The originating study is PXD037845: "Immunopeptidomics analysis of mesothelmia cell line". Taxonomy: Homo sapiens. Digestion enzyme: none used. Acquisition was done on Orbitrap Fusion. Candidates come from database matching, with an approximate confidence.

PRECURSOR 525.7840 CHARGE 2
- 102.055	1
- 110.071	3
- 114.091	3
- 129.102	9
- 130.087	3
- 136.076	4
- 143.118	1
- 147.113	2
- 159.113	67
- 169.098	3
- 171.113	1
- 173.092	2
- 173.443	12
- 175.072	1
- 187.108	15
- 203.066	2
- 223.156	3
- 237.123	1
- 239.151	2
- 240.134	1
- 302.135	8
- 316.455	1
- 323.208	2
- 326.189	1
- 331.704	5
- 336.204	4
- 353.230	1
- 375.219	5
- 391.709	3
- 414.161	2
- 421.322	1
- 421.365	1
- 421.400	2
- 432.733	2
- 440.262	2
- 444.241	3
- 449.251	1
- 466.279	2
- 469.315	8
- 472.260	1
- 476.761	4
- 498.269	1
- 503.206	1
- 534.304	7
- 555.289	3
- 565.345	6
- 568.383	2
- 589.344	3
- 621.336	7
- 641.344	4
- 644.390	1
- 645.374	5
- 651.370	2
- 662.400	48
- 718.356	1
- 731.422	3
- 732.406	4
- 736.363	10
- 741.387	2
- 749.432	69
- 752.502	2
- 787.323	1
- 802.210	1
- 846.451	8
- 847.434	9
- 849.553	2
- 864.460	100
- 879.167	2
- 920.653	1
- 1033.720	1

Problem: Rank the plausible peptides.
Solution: SVDSPVRYK [high, 99%]

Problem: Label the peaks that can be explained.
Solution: y1-H2O at 129.102, y1-NH3 at 130.087, immonium Y at 136.076, y1 at 147.113, a2 at 159.113, b2-H2O at 169.098, int(DS-CO) at 175.072, b2 at 187.108, int(DS) at 203.066, b3 at 302.135, y5 2+ at 331.704, int(PVR) at 353.230, y6 2+ at 375.219, y7 2+ at 432.733, int(SPVR) at 440.262, y3-NH3 at 449.251, y3 at 466.279, y4 at 565.345, y5-NH3 at 645.374, y5 at 662.400, y6-H2O at 731.422, y6-NH3 at 732.406, b7 at 741.387, y6 at 749.432, y7-H2O at 846.451, y7-NH3 at 847.434, y7 at 864.460

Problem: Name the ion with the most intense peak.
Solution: m/z 864.460 is identified as y7, representing the last 7 residues (DSPVRYK), charge 1+.

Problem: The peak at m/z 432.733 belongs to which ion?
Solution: m/z 432.733, ion y7 2+, the last 7 residues (DSPVRYK), charge 2+.